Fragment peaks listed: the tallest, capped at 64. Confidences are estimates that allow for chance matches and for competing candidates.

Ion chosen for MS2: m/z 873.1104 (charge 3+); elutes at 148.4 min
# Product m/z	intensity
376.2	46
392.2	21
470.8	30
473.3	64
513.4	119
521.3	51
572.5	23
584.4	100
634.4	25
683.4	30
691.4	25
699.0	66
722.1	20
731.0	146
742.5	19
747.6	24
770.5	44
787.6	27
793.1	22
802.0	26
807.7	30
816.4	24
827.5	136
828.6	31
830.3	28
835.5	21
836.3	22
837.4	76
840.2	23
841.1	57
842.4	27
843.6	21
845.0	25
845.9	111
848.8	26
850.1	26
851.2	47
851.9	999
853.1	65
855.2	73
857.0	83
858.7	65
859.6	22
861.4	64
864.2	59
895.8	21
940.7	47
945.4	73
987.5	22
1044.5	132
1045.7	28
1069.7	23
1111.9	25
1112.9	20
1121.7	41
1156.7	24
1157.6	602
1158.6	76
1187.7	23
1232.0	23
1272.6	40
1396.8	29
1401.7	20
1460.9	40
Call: [+229.1629]-YYNC[+57.0215]DVLPFM[+15.9949]EIGSVAHK[+229.1629], probability 99%
Modified residues: a TMT 6/10/11-plex tag on the N-terminus, carbamidomethylation on C4, oxidation on M10 and a TMT 6/10/11-plex tag on K18
Calculated mass: 2616.3122 Da
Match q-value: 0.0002
Protein: Protein wntless homolog (Wls, Q6DID7)
Residues: 176-193
Annotation: [(376.2, "y1"), (513.4, "y2"), (584.4, "y3"), (683.4, "y4"), (731.0, "y11(2+)"), (770.5, "y5"), (787.6, "y12(2+)"), (827.5, "y6"), (828.6, "y6 iso1"), (940.7, "y7"), (945.4, "b5"), (1044.5, "b6"), (1045.7, "b6 iso1"), (1069.7, "y8"), (1121.7, "b17(2+)"), (1157.6, "b7"), (1158.6, "b7 iso1"), (1401.7, "b9"), (1460.9, "y11")]

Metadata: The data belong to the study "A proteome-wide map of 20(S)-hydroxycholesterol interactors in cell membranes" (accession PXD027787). Sample origin: Mus musculus. Sample conditions: strain: NIH3T3; material: cell lysate; extract: biotinylated 20(S)-hydroxycholesterol probe pulldown; method: TMT6plex labelling, real-time search. The peptides result from digestion with trypsin. Dissociation method: CID. Fragments were measured at unit resolution, so match them within 0.5 m/z.